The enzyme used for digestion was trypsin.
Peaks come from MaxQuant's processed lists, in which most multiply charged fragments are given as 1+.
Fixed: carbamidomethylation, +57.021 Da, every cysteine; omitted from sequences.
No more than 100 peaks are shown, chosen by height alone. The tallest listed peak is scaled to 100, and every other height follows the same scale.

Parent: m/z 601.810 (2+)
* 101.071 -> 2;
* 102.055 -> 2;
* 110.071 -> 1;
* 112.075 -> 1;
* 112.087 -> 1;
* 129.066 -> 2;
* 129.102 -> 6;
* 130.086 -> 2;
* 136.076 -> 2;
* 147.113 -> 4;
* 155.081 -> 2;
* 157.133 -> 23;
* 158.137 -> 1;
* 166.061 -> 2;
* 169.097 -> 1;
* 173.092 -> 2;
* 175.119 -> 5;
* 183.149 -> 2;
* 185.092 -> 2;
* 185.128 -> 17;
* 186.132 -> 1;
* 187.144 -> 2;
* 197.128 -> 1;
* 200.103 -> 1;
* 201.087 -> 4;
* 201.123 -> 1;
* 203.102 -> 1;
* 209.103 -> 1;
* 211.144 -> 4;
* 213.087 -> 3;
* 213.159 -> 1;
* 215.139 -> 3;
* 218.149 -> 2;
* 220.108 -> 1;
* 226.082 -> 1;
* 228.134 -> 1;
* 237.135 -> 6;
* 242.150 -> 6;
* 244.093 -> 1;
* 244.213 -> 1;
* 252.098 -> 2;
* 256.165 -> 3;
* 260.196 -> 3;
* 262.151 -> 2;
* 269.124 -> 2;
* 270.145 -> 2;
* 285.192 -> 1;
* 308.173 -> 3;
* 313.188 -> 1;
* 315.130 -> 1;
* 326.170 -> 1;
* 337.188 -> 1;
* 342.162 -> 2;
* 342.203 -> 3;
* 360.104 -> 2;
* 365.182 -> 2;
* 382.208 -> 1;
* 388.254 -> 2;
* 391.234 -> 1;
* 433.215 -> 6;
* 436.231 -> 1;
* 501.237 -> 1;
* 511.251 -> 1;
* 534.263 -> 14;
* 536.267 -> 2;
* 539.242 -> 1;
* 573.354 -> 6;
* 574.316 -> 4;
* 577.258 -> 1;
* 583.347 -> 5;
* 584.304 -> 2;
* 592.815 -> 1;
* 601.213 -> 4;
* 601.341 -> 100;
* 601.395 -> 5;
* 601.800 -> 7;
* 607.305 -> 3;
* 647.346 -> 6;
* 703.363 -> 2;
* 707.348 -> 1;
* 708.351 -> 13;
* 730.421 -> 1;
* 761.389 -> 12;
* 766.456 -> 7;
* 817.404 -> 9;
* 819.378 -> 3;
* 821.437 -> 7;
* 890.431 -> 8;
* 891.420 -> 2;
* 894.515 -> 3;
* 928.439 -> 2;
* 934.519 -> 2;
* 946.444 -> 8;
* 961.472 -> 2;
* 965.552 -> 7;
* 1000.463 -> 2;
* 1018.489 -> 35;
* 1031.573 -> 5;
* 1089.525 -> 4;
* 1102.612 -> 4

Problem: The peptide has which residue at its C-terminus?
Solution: That is arginine (R).

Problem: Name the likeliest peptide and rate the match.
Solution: LAGAENLTGNSR (almost certain)

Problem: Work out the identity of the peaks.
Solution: 101.071 = int AG-CO, 102.055 = Imm-E, 112.087 = Imm-R-NH3, 129.066 = int AG, 157.133 = a2, 158.137 = a2 isotope, 173.092 = int AE-CO, 175.119 = y1, 185.128 = b2, 186.132 = b2 isotope, 187.144 = int LT-CO, 197.128 = int LT-H2O, 200.103 = int AGA, 201.087 = int AE, 215.139 = int LT, 226.082 = int EN-H2O, 228.134 = int NL, 242.150 = b3, 244.093 = int EN, 262.151 = y2, 285.192 = a4, 313.188 = b4, 315.130 = int AEN, 433.215 = y4, 501.237 = y10-NH3 2+, 534.263 = y5, 536.267 = y11-H2O 2+, 539.242 = b6-NH3, 647.346 = y6, 761.389 = y7, 890.431 = y8, 961.472 = y9, 1018.489 = y10, 1089.525 = y11

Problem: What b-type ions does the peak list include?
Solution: b2, b3 and b4.